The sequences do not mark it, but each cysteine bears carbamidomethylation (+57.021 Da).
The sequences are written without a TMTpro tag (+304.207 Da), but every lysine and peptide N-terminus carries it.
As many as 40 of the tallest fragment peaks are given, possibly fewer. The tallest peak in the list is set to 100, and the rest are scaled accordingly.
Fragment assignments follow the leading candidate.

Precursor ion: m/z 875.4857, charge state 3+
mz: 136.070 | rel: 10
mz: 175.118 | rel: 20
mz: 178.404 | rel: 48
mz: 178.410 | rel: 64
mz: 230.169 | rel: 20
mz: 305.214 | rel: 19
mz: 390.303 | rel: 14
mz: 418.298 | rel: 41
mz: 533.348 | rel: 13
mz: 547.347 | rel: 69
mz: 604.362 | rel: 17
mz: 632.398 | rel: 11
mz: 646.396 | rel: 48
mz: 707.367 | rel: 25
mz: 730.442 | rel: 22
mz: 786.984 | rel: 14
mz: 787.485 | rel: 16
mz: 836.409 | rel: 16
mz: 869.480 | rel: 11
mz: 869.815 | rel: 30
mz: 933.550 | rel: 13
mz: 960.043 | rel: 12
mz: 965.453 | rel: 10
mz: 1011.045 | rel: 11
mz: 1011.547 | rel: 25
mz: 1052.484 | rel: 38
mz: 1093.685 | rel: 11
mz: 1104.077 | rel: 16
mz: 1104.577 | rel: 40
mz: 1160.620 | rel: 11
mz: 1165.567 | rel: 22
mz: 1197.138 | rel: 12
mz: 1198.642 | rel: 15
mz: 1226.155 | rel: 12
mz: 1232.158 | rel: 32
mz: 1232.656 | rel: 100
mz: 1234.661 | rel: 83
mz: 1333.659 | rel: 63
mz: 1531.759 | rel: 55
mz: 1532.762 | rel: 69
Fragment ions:
m/z 1532.762: y15+ isotope
m/z 547.347: b5++
m/z 1333.659: y13+
m/z 1531.759: y15+
m/z 646.396: b7++
m/z 418.298: b1+
m/z 1104.577: y19++ isotope
m/z 1052.484: y10+
m/z 869.815: precursor-NH3+++
m/z 707.367: y7+
m/z 1011.547: y17++ isotope
m/z 1165.567: y11+
m/z 730.442: b9++
m/z 175.118: y1+
m/z 305.214: intact tag
m/z 604.362: b3+
m/z 836.409: y8+
m/z 787.485: b10++ isotope
m/z 1104.077: y19++
m/z 786.984: b10++
m/z 390.303: a1+
m/z 1011.045: y17++
m/z 869.480: precursor-H2O+++
m/z 1093.685: b5+
m/z 1160.620: b18-NH3++
m/z 965.453: y9+
Best hit: IGEGKPTPALSEEASSSSIR, 0.99
Molecular formula: C100[13C]14H192N26[15N]4O39
Error: +1.5 ppm
Backbone bonds with an ion: 10 of 19
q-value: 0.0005
Protein: MICOS complex subunit MIC60 (IMMT, Q16891)
Taxon: Homo sapiens
Precursor neutral mass: 2623.435 Da
Order taken from the database: G2-E3, G4-K5, P6-T7, P8-A9, A14-I19

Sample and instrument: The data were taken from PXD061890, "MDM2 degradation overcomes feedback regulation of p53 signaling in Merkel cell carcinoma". The specimen is from Homo sapiens. The sample was digested using trypsin. The instrument was Orbitrap Fusion Lumos, and the fragmentation method was HCD.